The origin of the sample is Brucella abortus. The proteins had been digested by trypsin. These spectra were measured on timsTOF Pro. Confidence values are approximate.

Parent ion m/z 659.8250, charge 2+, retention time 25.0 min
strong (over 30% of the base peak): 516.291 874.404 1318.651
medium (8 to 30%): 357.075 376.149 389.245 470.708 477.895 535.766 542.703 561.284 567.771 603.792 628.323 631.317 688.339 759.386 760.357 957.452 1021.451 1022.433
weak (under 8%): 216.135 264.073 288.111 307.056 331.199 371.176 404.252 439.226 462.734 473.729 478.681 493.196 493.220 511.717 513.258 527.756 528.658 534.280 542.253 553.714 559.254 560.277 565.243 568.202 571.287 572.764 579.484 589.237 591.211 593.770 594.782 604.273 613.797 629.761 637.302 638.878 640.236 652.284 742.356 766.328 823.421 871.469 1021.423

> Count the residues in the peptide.
The peptide is 12 residues long.

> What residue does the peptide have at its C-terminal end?
Arginine, written R.

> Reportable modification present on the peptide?
Yes, this peptide has oxidation on M4.

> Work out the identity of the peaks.
1318.65 precursor, 874.40 y8, 516.29 y5, 567.77 y10^2, 535.77 y10-CH4SO^2, 759.39 y7, 688.34 b6, 631.32 y6, 1021.42 y9, 559.25 y10-NH3^2, 560.28 b5, 742.36 y7-NH3

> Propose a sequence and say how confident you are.
LAIM[+15.9949]DQDGANVR, 0.99

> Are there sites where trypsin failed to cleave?
No.